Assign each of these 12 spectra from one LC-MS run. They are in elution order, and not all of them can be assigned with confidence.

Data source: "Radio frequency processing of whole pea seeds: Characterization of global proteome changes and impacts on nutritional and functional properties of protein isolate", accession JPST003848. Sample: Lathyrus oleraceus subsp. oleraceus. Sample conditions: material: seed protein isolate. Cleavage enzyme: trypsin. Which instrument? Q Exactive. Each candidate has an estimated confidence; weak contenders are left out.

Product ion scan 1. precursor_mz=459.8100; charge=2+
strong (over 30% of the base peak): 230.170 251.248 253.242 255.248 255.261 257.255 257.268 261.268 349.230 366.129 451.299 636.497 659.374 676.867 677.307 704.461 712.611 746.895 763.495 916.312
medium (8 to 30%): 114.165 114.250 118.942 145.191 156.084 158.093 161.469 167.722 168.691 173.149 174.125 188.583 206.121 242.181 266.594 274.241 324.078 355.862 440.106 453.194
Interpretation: no reliable match
Observed mass: 917.605 Da

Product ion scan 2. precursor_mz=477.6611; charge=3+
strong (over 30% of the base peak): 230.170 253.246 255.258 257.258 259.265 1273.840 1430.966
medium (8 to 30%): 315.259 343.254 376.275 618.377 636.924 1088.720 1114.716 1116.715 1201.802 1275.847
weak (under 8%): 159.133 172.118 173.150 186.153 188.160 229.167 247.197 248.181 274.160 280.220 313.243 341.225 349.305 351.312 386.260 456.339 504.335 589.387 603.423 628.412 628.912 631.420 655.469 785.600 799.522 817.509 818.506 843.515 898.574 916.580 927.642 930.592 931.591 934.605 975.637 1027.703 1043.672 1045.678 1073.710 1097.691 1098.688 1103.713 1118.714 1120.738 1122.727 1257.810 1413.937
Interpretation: unknown
Observed mass: 1429.961 Da

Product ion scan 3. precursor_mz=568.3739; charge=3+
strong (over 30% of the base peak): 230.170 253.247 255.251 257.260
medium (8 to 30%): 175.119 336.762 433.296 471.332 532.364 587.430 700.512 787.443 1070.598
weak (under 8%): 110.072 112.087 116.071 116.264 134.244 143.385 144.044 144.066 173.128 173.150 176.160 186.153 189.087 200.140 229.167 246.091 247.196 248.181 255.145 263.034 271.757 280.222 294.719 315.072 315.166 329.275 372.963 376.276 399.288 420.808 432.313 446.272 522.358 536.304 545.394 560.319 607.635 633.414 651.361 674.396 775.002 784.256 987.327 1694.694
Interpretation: [TMT6plex]-K[TMT6plex]LPATTTVGK[TMT6plex] (confidence 95%)
Explained intensity: 24%; Source protein: CAP-Gly domain-containing protein (KIW84_014652, A0A9D5BNN0); Position in protein: 471-480; Protein's organism: Pisum sativum; Observed mass: 1702.100 Da; Order not shown by the fragments: A4-T6
Assigned peaks:
y(1) 376.276
y(2) 433.296
y(3) 532.364
y(4) 633.414
b(1) 587.430
b(2) 700.512
b(3) 2+ 399.288
whole tag 230.170

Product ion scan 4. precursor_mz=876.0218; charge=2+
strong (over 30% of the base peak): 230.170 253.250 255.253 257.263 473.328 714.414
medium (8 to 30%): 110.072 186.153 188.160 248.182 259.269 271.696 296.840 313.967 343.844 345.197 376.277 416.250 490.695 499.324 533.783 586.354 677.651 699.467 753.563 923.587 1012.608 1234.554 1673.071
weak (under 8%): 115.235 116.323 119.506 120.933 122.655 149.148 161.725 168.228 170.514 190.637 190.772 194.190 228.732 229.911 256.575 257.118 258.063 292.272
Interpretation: [TMT6plex]-WGLQAGHSVLPK[TMT6plex] (confidence 80%); or anything else (confidence 20%)
Observed mass: 1750.029 Da
Assigned peaks:
y(1) 376.277
y(2) 473.328
b(1) 416.250
b(3) 586.354
b(4) 714.414
b(8) 2+ 533.783
imm(H) 110.072
whole tag 230.170

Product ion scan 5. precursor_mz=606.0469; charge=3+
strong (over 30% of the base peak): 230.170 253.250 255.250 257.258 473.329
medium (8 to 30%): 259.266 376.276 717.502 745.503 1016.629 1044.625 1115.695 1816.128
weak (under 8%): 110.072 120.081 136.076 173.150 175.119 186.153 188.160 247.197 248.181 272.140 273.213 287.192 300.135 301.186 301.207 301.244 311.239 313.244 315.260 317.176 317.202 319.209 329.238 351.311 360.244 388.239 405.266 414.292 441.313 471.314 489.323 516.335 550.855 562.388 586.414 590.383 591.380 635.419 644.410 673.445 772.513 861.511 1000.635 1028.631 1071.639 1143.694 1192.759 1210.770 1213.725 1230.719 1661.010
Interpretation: [TMT6plex]-TK[TMT6plex]GRDVVEPK[TMT6plex] (confidence 60%); or anything else (confidence 40%)
Observed mass: 1815.119 Da
Assigned peaks:
y(1) 376.276
y(2) 473.329
y(7) 1071.639
b(3) 745.503
b(5) 1016.629
b(6) 1115.695
a(3) 717.502
precursor 1816.128
whole tag 230.170

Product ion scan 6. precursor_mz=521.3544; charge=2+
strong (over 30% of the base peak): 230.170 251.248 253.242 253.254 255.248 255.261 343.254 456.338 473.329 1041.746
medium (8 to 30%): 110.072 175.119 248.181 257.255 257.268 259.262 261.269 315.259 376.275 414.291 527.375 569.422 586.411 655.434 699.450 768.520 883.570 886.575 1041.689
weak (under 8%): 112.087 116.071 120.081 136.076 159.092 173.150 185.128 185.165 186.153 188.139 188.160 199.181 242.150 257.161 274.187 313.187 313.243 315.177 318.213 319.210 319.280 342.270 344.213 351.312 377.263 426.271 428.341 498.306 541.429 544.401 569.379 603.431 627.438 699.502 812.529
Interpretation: [TMT6plex]-IALQLVR (confidence 80%); or anything else (confidence 20%)
Observed mass: 1040.694 Da
Assigned peaks:
y(1) 175.119
y(2) 274.187
y(6) 699.450
b(1) 343.254
b(2) 414.291
b(3) 527.375
b(4) 655.434
b(5) 768.520
y(2)-NH3 257.161
y(4)-NH3 498.306
a(1) 315.259
a(4) 627.438
imm(R-NH3) 112.087
whole tag 230.170

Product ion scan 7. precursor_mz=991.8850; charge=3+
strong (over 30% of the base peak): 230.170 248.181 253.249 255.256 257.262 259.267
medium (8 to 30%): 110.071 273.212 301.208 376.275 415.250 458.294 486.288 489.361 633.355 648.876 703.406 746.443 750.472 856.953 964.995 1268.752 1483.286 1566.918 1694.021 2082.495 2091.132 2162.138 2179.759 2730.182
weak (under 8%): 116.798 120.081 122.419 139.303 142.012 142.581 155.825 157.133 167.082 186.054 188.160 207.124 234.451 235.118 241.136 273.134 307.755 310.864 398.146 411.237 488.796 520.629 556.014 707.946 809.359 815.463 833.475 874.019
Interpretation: not identified
Observed mass: 2972.633 Da

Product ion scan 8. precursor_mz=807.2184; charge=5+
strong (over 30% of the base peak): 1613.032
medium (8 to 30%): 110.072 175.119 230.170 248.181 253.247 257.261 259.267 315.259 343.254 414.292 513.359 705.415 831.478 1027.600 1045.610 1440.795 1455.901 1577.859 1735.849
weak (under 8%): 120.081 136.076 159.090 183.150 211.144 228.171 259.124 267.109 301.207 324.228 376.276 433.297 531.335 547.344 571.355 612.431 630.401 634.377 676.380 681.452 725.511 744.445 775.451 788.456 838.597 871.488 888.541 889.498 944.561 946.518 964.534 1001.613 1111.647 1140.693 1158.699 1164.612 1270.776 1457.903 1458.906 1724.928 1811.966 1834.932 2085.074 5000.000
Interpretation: not identified
Observed mass: 4031.056 Da
Part of the spectrum fits: [TMT6plex]-AIVVLLVNEGK[TMT6plex] [z=2] - y(1) 376.276, b(2) 414.292, y(2) 433.297, b(3) 513.359, b(4) 612.431, y(4) 676.380, b(5) 725.511, y(5) 775.451, b(6) 838.597, y(6) 888.541, y(7) 1001.613

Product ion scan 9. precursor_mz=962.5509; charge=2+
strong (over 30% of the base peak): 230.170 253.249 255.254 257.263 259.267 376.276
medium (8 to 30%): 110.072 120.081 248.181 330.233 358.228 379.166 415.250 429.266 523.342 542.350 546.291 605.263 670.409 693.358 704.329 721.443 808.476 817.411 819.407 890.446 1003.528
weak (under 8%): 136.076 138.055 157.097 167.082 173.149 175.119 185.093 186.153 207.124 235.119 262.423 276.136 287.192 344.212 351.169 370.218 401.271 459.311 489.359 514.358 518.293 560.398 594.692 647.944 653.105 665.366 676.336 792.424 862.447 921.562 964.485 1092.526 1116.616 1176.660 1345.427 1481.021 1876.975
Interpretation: [+229.1629]-GAALQC[+45.9877]AILSPTFK[+229.1629] (confidence 90%)
Observed mass: 1923.087 Da
Assigned peaks:
y(1) 376.276
y(2) 523.342
y(4) 721.443
y(5) 808.476
y(6) 921.562
b(1) 287.192
b(2) 358.228
b(3) 429.266
b(4) 542.350
b(5) 670.409
b(6) 819.407
b(7) 890.446
b(8) 1003.528
b(9) 1116.616
a(2) 330.233
a(3) 401.271
a(4) 514.358
a(7) 862.447
imm(F) 120.081
whole tag 230.170

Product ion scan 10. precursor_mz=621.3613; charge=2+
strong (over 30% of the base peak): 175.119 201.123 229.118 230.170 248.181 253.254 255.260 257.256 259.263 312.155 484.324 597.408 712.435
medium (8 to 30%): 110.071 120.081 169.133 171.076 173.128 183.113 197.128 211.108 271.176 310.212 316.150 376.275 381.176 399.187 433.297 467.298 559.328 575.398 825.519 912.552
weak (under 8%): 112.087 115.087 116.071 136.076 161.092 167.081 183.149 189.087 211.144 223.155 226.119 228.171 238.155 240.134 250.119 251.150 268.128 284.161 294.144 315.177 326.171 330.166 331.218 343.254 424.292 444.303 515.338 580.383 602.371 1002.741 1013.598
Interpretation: no peptide assigned
Observed mass: 1240.708 Da

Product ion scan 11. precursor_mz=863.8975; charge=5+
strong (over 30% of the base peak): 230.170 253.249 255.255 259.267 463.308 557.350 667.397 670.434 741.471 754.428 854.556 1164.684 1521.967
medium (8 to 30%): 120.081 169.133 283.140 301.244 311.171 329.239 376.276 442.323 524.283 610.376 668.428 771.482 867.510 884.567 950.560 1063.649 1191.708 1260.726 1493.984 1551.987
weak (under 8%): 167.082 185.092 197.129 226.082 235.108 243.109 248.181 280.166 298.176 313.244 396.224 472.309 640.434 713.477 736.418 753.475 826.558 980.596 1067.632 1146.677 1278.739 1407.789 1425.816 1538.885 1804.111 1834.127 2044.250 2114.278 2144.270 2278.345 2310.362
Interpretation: no confident match
Observed mass: 4314.451 Da
Part of the spectrum fits: [TMT6plex]-VLDLTIPVNK[TMT6plex]PGQLQSFLLSGTQNQPSLLSGFSK[TMT6plex] [z=5] - y(1) 376.276, b(2) 442.323, y(2) 463.308, b(3) 557.350, y(3) 610.376, y(4) 667.397, b(4) 670.434, y(5) 754.428, b(5) 771.482, y(6) 867.510, b(6) 884.567, y(7) 980.596, y(8) 1067.632, y(9) 1164.684, b(10) 1551.987, b(13) 1834.127

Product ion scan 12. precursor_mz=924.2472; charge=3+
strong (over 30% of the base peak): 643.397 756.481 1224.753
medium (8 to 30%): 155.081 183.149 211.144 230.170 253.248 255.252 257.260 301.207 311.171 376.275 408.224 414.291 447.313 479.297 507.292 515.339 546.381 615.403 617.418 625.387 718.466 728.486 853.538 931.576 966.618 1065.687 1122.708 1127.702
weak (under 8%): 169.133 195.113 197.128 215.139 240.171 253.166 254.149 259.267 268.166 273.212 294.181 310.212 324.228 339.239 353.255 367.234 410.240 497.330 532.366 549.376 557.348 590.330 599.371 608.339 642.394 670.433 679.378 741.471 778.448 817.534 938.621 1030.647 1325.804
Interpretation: [TMT6plex]-ALTQIPLVGPLLTPPVNVTAVAK[TMT6plex] (confidence 99%)
Explained intensity: 84%; Source protein: NAD(P)-binding domain-containing protein (KIW84_051155, A0A9D5ADC7); Position in protein: 238-260; Protein's organism: Pisum sativum; Observed mass: 2769.720 Da; Order not shown by the fragments: P10-L12
Assigned peaks:
y(1) 376.275
y(2) 447.313
y(3) 546.381
y(4) 617.418
y(5) 718.466
y(6) 817.534
y(7) 931.576
y(8) 1030.647
y(9) 1127.702
y(10) 1224.753
y(11) 1325.804
b(1) 301.207
b(2) 414.291
b(3) 515.339
b(4) 643.397
b(5) 756.481
b(6) 853.538
b(7) 966.618
b(8) 1065.687
b(9) 1122.708
b(3)-H2O 497.330
b(4)-H2O 625.387
a(1) 273.212
a(4) 615.403
a(5) 728.486
a(7) 938.621
internal-GP 155.081
internal-PV-CO 169.133
internal-IP-CO 183.149
internal-PP 195.113
internal-PV 197.128
internal-IP 211.144
internal-LT 215.139
internal-VGP 254.149
internal-GPL 268.166
internal-PPV 294.181
internal-PLV 310.212
internal-PVN 311.171
internal-IPL 324.228
internal-PLVG 367.234
internal-PPVN 408.224
internal-PVNV 410.240
internal-PPVNV 507.292
internal-PPVNVT 608.339
whole tag 230.170